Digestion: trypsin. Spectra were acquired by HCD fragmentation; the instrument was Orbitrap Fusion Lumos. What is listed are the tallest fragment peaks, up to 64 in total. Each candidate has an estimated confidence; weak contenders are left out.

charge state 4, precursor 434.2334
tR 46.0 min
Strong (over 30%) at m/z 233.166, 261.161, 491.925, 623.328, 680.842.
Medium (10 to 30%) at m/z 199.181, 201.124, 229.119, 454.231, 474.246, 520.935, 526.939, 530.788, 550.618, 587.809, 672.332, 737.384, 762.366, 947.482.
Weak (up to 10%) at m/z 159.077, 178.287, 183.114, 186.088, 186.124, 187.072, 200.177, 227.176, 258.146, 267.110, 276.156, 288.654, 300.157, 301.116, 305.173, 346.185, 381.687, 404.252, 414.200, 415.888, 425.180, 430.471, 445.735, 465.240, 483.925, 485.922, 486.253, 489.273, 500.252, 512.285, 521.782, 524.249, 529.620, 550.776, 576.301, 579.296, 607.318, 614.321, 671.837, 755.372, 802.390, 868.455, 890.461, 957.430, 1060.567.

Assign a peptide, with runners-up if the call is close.
FLLDANLGKGEGDKEK [99%]

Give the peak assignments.
y(2) +EK (276.156), y(3) +K (404.252), y(5) +GD (576.301), y(5)^2 (288.654), y(7) +GE (762.366), y(7)^2 (381.687), y(8) +K (890.461), y(8)^2 (445.735), y(9) +G (947.482), y(9)^2 (474.246), y(10) +L (1060.567), y(10)^2 (530.788), y(11)^2 +N (587.809), y(12)^2 +A (623.328), y(12)^3 (415.888), y(13)^2 +D (680.842), y(13)^3 (454.231), y(14)^2 +L (737.384), y(14)^3 (491.925), y(15)^3 +L (529.620), b(2) +FL (261.161), b(4) +LD (489.273), y(2)-H2O (258.146), y(9)-H2O^2 (465.240), y(10)-H2O^2 (521.782), y(11)-NH3^2 (579.296), y(12)-H2O^2 (614.321), y(13)-H2O^2 (671.837), y(13)-NH3^2 (672.332), a(2) (233.166), internal AN (186.088), internal GK (186.124), internal DA (187.072), internal LL-CO (199.181), internal LD-CO (201.124), internal LL (227.176), internal LD (229.119), internal LDA (300.157), internal DAN (301.116), internal LDAN (414.200)
Further peaks fit a co-eluting peptide: SAEHVLTMLNEHEVK, 4+, precursor 434.97. Ions: b(2) (159.077), b(4) (425.180), y(4) (512.285), b(5) (524.249), y(6) (755.372), y(7) (868.455)